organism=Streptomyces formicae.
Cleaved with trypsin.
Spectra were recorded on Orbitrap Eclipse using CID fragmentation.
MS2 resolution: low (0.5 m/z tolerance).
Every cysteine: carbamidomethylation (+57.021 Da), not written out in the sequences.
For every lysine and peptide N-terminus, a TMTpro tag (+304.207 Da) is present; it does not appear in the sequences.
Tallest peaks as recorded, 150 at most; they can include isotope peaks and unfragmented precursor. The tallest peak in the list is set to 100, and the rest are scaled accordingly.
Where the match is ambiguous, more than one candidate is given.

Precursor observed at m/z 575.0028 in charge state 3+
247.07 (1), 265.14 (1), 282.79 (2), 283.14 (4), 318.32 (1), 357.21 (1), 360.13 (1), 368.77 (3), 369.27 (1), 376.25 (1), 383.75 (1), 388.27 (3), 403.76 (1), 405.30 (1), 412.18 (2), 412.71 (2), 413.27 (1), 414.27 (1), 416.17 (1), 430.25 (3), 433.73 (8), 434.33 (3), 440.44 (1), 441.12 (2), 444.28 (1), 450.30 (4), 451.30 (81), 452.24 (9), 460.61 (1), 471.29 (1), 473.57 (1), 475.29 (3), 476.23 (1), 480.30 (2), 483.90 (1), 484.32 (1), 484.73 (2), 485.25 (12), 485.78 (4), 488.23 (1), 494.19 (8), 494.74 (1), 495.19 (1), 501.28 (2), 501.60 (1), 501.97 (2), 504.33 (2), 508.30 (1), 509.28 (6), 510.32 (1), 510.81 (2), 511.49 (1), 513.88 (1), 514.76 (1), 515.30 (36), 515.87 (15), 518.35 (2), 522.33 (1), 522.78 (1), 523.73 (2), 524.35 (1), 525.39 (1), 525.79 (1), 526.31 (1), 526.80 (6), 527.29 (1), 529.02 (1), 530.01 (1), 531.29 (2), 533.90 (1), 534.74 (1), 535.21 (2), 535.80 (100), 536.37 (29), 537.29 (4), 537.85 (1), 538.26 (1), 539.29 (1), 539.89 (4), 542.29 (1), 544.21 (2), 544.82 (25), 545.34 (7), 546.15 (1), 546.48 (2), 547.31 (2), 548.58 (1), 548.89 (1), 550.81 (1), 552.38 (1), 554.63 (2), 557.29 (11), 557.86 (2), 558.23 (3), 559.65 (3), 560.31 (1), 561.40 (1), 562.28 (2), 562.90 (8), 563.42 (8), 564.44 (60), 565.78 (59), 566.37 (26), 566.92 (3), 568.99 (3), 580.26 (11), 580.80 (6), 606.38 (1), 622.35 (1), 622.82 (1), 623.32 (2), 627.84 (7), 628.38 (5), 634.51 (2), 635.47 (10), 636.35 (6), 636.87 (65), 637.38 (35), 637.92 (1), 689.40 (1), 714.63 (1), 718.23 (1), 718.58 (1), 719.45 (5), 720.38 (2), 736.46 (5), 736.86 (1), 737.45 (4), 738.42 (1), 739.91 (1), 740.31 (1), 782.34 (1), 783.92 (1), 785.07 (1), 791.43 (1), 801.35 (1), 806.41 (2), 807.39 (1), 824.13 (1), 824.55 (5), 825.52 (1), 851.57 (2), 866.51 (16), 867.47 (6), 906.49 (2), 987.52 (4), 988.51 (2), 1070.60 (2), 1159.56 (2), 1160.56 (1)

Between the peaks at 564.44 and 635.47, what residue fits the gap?
The match is alanine (A): gap 71.03, residue mass 71.04.

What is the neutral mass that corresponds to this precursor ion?
1721.987 Da, obtained as 3 × (m/z − 1.00728).

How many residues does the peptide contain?
Length: 10 residues.

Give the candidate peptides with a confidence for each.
{"AVFDSYTAIK": 0.99}

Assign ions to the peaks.
mz,ion
451.30,y(1)
564.44,y(2)
635.47,y(3)
736.46,y(4)
450.30,y(5)++
475.29,b(2)
824.55,b(5)
987.52,b(6)
544.82,b(7)++
1159.56,b(8)
580.26,b(8)++
636.87,b(9)++
434.33,y(1)-NH3
806.41,b(5)-H2O
535.80,b(7)-H2O++
452.24,y(1) M+1
476.23,b(2) M+1
807.39,b(5)-H2O M+1
825.52,b(5) M+1
988.51,b(6) M+1
1160.56,b(8) M+1

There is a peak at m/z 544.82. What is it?
The peak at m/z 544.82 comes from b(7)++, that is, the first 7 residues (AVFDSYT), charge 2+.